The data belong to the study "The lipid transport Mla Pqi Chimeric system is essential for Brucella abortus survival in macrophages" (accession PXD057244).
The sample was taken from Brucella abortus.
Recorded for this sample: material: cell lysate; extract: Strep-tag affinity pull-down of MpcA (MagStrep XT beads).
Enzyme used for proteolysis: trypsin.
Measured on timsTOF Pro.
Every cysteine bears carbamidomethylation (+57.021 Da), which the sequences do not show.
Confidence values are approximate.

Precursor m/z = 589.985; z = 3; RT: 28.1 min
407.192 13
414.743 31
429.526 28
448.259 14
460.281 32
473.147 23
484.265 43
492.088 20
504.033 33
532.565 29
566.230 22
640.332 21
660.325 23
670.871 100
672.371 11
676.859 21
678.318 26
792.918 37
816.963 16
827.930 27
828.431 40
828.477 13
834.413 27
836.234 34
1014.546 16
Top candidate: LADQANVLDRPDLATR
Probability: 90%
Other contenders: none close
Mods: none
Matched intensity: 36%
Bonds covered: 5 of 15
Measured neutral mass: 1766.933 Da
Order taken from the database: A2-Q4, A5-D9, P11-D12, L13-R16
Explained peaks: 460.28 y4 | 672.37 y6 | 828.48 y7 | 414.74 y7++ | 670.87 y12++ | 827.93 y15++ | 828.43 y15++ M+1